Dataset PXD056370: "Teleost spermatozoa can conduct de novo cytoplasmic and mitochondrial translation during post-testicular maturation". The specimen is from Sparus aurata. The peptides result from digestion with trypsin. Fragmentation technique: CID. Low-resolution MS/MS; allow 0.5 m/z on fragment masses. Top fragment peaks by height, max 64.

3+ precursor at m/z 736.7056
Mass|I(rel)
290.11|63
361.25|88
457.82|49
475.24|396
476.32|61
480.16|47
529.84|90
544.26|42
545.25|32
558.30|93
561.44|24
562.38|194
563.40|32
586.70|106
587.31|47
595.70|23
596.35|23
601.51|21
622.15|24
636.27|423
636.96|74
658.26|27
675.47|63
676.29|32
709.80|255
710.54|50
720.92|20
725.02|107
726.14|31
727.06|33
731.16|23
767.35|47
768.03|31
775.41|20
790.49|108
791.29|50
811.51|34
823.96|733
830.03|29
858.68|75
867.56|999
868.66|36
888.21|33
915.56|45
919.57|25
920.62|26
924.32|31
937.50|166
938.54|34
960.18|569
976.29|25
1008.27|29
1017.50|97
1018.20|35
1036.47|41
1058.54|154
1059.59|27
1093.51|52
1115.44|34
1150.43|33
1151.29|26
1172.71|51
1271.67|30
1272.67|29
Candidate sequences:
#1 (+229.16)-GTGGVDTAAVGGVFDISNADR (confident)
Modified residues: a TMT 6/10/11-plex tag on the N-terminus
Mass error: -3.2 ppm
Explained intensity: 81%
Protein match: creatine kinase (CKB, A0A671XBF3)
Residues: 327-347
Species: Sparus aurata
Observed mass: 2207.095 Da
Labelled peaks:
| m/z | ion |
|---|---|
| 290.11 | y2 |
| 361.25 | y3 |
| 475.24 | y4 |
| 476.32 | y4+i |
| 529.84 | b10(2+) |
| 544.26 | y5-H2O |
| 558.30 | b11(2+) |
| 562.38 | y5 |
| 563.40 | y5+i |
| 586.70 | b12(2+) |
| 601.51 | b5 |
| 636.27 | b13(2+) |
| 675.47 | y6 |
| 676.29 | y6+i |
| 709.80 | b14(2+) |
| 790.49 | y7 |
| 791.29 | y7+i |
| 823.96 | b16(2+) |
| 867.56 | b17(2+) |
| 919.57 | y8-H2O |
| 937.50 | y8 |
| 938.54 | y8+i |
| 960.18 | b19(2+) |
| 1017.50 | b20(2+) |
| 1036.47 | y9 |
| 1058.54 | b10 |
| 1059.59 | b10+i |
| 1093.51 | y10 |
| 1172.71 | b12 |
| 1271.67 | b13 |
| 1272.67 | b13+i |